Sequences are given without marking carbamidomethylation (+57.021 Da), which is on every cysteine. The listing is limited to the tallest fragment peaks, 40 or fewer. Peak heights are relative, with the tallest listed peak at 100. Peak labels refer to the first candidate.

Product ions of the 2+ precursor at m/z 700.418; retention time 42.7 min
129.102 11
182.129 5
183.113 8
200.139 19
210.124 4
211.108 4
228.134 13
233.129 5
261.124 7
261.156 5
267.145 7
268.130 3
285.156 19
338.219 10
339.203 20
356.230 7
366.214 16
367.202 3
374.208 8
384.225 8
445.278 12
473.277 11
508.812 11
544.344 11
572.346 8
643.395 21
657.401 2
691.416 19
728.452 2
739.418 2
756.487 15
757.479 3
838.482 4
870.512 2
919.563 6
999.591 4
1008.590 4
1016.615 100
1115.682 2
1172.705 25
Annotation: 261.156 y2; 445.278 y4; 544.344 y5; 919.563 y8; 1016.615 y9; 508.812 y9(2+); 1115.682 y10; 1172.705 y11; 228.134 b2; 285.156 b3; 384.225 b4; 129.102 y1-H2O; 356.230 y3-H2O; 999.591 y9-NH3; 210.124 b2-H2O; 211.108 b2-NH3; 267.145 b3-H2O; 268.130 b3-NH3; 366.214 b4-H2O; 367.202 b4-NH3; 739.418 b7-H2O; 838.482 b8-H2O; 1008.590 b10-H2O; 200.139 a2; 691.416 precursor-H2O(2+); 233.129 int PY-CO; 261.124 int PY; 374.208 int PYI; 473.277 int VPYI; 572.346 int PYIVV
Plausible peptides: {"QVGVPYIVVALNK": "near certain, 99%"}
Modifications: none
Molecular formula: C66H110N16O17
Monoisotopic mass: 1398.8235 Da
Bonds covered: 7 of 12
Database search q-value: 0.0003
Protein match: Elongation factor Tu (tuf, A0A0D8FWX0)
Residues: 126-138
Measured neutral mass: 1398.821 Da
Residues the ladder does not order: Q1-V2, Y6-V8, A10-L11, N12-K13

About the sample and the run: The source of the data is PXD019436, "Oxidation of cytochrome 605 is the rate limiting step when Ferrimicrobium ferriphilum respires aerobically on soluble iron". The sample was sourced from Ferrimicrobium acidiphilum DSM 19497. Experimental condition: strain: DSM 19497; material: cells. Proteins were cut into peptides with trypsin. Note that the data were acquired on Orbitrap Fusion with HCD fragmentation.